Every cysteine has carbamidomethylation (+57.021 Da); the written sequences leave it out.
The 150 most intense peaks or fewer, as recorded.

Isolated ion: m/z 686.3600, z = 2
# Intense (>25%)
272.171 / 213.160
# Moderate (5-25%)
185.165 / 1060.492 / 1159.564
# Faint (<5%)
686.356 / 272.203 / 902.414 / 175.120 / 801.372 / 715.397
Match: VLVGTTDIDADPR
Confidence: confident, 99%
Mods: none | Formula: C58H98N16O22 | Monoisotopic mass: 1370.7042 Da | Error: +0.9 ppm | Matched intensity: 96% | Bond coverage: 6 of 12 | Neutral mass: 1370.705 Da | Order not fixed by the main ion series: V1-L2, G4-T5, D7-D11
Assigned peaks: y1 at 175.120 | y2 at 272.171 | y7 at 801.372 | y8 at 902.414 | y10 at 1060.492 | y11 at 1159.564 | b2 at 213.160 | a2 at 185.165 | precursor^2 at 686.356

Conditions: Material from Microbacterium sp. was analysed. Conditions of this sample: strain: Viu2A. Cleaved with trypsin. Instrument | Q Exactive HF.